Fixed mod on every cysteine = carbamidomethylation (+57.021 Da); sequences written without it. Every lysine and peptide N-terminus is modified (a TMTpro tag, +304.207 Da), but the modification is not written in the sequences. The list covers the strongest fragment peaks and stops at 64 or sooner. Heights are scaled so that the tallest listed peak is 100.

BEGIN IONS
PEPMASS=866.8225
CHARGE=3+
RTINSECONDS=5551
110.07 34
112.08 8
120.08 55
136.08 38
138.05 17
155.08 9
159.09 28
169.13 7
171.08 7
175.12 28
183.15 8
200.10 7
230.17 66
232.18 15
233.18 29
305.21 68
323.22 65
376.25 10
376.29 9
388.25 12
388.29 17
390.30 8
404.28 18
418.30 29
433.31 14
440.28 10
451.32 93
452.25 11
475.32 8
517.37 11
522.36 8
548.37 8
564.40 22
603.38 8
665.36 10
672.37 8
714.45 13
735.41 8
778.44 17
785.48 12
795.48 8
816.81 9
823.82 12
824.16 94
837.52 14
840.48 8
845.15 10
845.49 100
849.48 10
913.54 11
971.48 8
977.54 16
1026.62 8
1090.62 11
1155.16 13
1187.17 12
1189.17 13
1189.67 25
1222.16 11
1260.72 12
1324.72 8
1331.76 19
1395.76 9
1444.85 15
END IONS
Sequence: M[Oxidation]VGGIAQIIAAQEEM[Oxidation]LRK
Certainty: good
Could also be: none in contention
Mods: oxidation on M1 and oxidation on M15
Elemental formula: C100[13C]14H198N26[15N]4O33S2
Theoretical neutral mass: 2597.4530 Da
Precursor mass error: -2.8 ppm
Explained intensity: 37%
Cleavages seen: 9 of 17
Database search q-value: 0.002
Residues whose order the peaks leave open: V2-G4, A11-R17
Peak annotations: cleaved tag (305.21); y1-H2O (433.31); y1 (451.32); b1 (452.25); b4 (665.36); b5-CH4SO (714.45); b5 (778.44); b6-CH4SO (785.48); p-CH4SO+++ (845.49); b6 (849.48); b7-CH4SO (913.54); b7 (977.54); b8-CH4SO (1026.62); b8 (1090.62); y7-CH4SO (1189.67); y8-CH4SO (1260.72); y8 (1324.72); y9-CH4SO (1331.76); y9 (1395.76); y10-CH4SO (1444.85)

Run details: The origin of the sample is Homo sapiens. Digestion was done with trypsin. Acquisition: HCD on Orbitrap Exploris 480.